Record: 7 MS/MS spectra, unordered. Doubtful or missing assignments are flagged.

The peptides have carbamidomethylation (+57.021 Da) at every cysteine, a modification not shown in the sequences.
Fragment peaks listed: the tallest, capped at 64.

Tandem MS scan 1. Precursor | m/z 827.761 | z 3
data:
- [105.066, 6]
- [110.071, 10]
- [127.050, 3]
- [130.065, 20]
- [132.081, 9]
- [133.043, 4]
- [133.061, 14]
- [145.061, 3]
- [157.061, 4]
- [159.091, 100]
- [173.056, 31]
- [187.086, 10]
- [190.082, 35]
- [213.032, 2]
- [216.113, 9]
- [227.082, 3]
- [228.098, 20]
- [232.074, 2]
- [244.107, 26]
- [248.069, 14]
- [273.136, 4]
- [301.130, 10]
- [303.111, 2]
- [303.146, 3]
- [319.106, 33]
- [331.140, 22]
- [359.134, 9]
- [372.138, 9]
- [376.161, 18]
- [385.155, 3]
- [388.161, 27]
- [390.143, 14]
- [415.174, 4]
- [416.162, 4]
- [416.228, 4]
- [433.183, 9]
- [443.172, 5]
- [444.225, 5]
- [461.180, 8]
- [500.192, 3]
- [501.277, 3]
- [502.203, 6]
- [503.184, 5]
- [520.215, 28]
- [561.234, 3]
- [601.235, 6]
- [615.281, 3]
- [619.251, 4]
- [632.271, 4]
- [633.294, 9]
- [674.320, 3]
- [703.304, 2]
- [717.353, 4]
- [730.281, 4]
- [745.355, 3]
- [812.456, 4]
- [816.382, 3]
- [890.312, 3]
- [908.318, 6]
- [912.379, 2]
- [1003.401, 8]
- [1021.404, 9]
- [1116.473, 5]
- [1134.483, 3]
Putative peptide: HYGGTTTNAAVAAHGFIPLTPAWK
Probability correct: 0.60
Peak annotations: H immonium = 110.071 | W immonium = 159.091 | a2 = 273.136 | b2 = 301.130 | b4 = 415.174 | y4 = 501.277 | y7 = 812.456

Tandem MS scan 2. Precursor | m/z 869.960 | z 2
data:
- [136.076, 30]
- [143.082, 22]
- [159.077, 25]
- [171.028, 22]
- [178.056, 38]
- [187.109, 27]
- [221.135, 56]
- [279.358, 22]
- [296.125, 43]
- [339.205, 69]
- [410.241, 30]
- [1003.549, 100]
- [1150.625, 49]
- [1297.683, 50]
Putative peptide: AAIDAFFSQTNLTALR
Probability correct: 0.90
Bonds covered: 4 of 15 | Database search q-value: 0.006
Peak annotations: b2 = 143.082 | y9 = 1003.549 | y10 = 1150.625 | y11 = 1297.683

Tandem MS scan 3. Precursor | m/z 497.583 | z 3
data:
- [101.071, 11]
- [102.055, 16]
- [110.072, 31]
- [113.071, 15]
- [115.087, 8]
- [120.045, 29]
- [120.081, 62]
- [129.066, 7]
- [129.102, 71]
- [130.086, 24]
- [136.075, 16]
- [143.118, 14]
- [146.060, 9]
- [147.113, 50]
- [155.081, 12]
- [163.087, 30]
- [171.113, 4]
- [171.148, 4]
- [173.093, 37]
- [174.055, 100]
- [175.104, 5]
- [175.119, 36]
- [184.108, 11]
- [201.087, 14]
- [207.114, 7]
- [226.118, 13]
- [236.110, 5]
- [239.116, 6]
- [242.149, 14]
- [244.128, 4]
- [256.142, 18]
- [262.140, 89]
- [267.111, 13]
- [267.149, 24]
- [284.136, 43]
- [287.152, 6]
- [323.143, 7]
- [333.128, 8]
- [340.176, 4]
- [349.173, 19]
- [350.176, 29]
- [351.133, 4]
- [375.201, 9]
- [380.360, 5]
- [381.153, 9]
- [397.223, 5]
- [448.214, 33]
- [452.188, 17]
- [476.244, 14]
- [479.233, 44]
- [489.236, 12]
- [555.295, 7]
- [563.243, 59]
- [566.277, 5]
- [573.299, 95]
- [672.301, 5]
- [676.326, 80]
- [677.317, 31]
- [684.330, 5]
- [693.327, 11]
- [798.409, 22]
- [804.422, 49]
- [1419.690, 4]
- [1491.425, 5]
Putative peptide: AGLANHEPQPTAER
Probability correct: 0.99
Bonds covered: 8 of 13 | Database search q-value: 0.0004
Peak annotations: a2 = 101.071 | E immonium = 102.055 | H immonium = 110.072 | b2 = 129.066 | y1 = 175.119 | b3 = 242.149 | y5++ = 287.152 | y3 = 375.201 | y4 = 476.244 | y5 = 573.299 | y6-NH3 = 684.330 | b7 = 693.327 | y7 = 798.409 | y13 = 1419.690

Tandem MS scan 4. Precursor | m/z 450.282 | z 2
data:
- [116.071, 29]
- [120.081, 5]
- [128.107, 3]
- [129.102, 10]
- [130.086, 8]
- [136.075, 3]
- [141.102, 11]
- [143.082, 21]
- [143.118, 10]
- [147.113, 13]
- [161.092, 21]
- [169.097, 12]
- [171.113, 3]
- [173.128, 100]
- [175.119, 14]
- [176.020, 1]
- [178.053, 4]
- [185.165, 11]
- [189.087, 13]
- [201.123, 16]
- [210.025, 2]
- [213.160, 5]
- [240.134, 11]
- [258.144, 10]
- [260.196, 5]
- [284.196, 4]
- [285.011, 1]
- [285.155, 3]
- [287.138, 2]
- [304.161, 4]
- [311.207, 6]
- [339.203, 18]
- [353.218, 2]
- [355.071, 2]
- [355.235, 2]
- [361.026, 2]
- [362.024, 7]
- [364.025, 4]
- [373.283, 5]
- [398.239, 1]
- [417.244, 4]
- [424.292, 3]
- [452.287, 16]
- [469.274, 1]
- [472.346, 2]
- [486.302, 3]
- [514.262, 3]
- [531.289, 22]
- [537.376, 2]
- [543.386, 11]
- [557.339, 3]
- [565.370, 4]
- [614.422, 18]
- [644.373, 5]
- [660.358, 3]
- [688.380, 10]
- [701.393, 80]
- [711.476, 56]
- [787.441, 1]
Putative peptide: STPAAVLLK
Probability correct: 0.99
Bonds covered: 7 of 8 | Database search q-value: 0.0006
Peak annotations: y1-H2O = 129.102 | y1-NH3 = 130.086 | y1 = 147.113 | a2 = 161.092 | b2 = 189.087 | internal PAA = 240.134 | a3 = 258.144 | y2 = 260.196 | internal AVL = 284.196 | internal PAAV = 339.203 | internal AAVL = 355.235 | y3 = 373.283 | internal PAAVL = 452.287 | y4 = 472.346 | y5 = 543.386 | internal PAAVLL = 565.370 | y6 = 614.422 | y7 = 711.476

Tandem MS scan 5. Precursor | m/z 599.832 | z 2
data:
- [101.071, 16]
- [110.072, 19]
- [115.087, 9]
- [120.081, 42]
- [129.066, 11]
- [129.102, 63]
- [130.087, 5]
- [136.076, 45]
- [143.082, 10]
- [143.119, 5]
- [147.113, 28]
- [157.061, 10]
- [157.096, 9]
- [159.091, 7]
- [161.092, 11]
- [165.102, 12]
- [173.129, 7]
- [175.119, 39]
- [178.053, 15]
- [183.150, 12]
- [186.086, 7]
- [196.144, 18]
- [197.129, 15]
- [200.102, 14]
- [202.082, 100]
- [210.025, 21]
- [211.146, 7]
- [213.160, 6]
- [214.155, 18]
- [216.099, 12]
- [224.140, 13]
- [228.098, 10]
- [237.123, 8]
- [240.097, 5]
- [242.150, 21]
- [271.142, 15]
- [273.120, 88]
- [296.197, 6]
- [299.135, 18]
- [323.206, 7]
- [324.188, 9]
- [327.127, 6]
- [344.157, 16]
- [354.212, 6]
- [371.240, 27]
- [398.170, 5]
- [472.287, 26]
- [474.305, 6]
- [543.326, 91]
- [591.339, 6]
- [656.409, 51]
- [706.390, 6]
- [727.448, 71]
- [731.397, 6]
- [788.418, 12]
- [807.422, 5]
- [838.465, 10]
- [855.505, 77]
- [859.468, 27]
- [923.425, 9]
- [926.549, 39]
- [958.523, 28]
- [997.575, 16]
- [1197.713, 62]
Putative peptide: SNAAQALATPVR
Probability correct: 0.99
Bonds covered: 9 of 11 | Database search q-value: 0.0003
Peak annotations: Q immonium = 101.071 | internal AA-CO = 115.087 | internal AA = 143.082 | y1 = 175.119 | internal NA = 186.086 | internal PV = 197.129 | internal AQ = 200.102 | b2 = 202.082 | internal AAQ = 271.142 | b3 = 273.120 | b4-NH3 = 327.127 | b4 = 344.157 | y3-NH3 = 354.212 | y3 = 371.240 | y4 = 472.287 | y5 = 543.326 | y6 = 656.409 | y7 = 727.448 | y8 = 855.505 | y9 = 926.549 | y10 = 997.575

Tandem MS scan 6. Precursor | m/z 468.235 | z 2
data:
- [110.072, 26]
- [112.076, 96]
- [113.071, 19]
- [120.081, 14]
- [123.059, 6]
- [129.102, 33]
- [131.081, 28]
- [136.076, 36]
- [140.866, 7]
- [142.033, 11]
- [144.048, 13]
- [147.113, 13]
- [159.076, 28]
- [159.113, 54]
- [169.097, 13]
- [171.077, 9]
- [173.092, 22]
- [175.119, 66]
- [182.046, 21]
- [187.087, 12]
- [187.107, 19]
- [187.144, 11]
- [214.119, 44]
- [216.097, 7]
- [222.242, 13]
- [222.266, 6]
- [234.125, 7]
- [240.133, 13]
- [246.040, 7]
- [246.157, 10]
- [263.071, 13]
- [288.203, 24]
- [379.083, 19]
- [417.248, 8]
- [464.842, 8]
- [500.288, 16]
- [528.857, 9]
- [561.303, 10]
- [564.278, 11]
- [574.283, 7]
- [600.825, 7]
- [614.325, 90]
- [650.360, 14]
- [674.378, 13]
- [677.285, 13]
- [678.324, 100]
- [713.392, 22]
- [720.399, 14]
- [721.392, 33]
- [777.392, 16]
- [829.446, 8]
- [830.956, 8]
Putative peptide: ASVNM[Oxidation]EIR
Probability correct: 0.99
Bonds covered: 6 of 7 | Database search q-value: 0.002
Peak annotations: a2 = 131.081 | b2 = 159.076 | y1 = 175.119 | b3-H2O = 240.133 | y2 = 288.203 | y3 = 417.248 | y4 = 564.278 | y5-CH4SO = 614.325 | y5 = 678.324 | y6-CH4SO = 713.392 | y6 = 777.392

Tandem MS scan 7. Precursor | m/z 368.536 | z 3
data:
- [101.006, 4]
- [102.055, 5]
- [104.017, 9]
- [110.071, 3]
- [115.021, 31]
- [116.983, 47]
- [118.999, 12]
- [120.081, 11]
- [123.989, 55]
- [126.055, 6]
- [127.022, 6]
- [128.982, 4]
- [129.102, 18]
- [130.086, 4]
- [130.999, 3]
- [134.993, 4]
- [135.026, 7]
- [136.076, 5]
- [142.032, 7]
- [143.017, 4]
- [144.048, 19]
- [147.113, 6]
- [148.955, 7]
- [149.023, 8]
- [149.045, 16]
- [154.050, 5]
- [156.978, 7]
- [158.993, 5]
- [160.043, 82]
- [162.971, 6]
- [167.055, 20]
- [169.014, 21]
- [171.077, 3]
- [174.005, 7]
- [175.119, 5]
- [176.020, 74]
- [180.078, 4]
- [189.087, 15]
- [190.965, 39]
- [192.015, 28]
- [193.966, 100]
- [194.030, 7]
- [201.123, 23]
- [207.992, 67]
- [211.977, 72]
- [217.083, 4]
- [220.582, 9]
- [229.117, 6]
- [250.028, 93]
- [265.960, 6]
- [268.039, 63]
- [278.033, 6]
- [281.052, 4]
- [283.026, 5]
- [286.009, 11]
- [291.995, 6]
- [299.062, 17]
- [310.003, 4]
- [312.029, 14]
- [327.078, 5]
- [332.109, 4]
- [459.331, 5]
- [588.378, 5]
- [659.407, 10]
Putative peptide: SEDLAEALKK
Probability correct: 0.90
Bonds covered: 6 of 9 | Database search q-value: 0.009
Peak annotations: E immonium = 102.055 | y1-H2O = 129.102 | y1-NH3 = 130.086 | y1 = 147.113 | a2 = 189.087 | b2 = 217.083 | b3 = 332.109 | y4 = 459.331 | y5 = 588.378 | y6 = 659.407

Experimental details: The digestion used trypsin. The instrument was Orbitrap Fusion. Multiply charged fragments may be listed at their singly charged m/z, since the data were charge-deconvoluted.